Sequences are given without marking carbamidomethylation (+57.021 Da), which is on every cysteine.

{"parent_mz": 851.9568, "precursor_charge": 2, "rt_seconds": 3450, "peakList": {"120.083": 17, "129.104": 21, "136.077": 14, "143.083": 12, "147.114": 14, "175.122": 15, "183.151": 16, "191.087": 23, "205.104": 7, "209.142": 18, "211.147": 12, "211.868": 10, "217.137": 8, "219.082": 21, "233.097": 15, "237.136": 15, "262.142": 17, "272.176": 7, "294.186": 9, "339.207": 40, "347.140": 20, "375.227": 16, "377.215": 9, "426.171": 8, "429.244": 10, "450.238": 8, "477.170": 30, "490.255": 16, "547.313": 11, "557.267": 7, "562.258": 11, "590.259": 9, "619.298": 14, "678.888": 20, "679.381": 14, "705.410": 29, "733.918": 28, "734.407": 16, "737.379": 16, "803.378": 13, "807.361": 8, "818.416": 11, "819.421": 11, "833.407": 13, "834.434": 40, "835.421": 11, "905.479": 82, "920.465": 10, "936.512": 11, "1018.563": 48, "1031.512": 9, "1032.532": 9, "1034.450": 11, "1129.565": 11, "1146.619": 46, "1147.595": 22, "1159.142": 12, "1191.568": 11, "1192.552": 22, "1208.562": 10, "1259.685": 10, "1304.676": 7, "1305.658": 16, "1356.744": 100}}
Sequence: SMQPIQIAEGTGITTR - 99%
Modifications: none; Chemical formula: C71H123N21O25S; Calculated mass: 1701.8720 Da; Mass error: +15.9 ppm; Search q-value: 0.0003; Protein match: Nuclear mitotic apparatus protein 1 (NUMA1, Q14980); Protein's organism: Homo sapiens; Observed mass: 1701.899 Da; Residues whose order the peaks leave open: S1-M2, E9-T11, G12-I13
Identified fragments: 175.12 (y1) | 377.22 (y3) | 547.31 (y5) | 834.43 (y8) | 905.48 (y9) | 1018.56 (y10) | 1146.62 (y11) | 1259.69 (y12) | 1356.74 (y13) | 678.89 (y13²⁺) | 219.08 (b2) | 347.14 (b3) | 557.27 (b5) | 1129.57 (y11-NH3) | 734.41 (y14-NH3²⁺) | 191.09 (a2)

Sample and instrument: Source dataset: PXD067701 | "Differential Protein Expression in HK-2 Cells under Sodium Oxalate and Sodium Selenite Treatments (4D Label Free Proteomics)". Taxon: Homo sapiens. Sample details: strain: HK-2; material: cells; treatment: sodium oxalate. The proteins underwent trypsin digestion. Acquisition details: instrument Q Exactive, fragmentation HCD.